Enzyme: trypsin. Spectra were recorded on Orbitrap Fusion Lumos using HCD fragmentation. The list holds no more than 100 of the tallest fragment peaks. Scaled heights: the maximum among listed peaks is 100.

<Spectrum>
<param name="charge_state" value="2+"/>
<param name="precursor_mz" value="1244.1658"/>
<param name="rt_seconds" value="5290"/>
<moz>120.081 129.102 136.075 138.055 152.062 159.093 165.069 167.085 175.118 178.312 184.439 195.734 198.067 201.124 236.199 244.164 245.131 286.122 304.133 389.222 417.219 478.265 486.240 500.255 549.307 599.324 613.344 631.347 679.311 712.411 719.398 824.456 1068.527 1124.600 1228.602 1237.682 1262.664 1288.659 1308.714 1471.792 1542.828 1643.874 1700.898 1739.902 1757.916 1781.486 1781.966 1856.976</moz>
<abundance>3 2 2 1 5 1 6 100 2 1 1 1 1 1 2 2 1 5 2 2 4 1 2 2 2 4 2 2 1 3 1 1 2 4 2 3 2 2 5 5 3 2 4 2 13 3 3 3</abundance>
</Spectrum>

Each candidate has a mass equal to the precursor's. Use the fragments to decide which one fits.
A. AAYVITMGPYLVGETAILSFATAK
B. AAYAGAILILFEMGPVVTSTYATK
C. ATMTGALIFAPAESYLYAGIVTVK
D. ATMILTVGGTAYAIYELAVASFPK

D
Matched b and y fragment ions: 0 for A, 0 for B, 1 for C and 16 for D.

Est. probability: 0.99
Peak assignments:
120.081,immonium F
129.102,y1-H2O
136.075,immonium Y
244.164,y2
286.122,b3-H2O
304.133,b3
389.222,a4
417.219,b4
478.265,y4
549.307,y5
613.344,b6-H2O
631.347,b6
712.411,b7-H2O
719.398,y7
1124.600,y10
1237.682,y11
1308.714,y12
1471.792,y13
1542.828,y14
1643.874,y15
1700.898,y16
1739.902,y17-H2O
1757.916,y17
1856.976,y18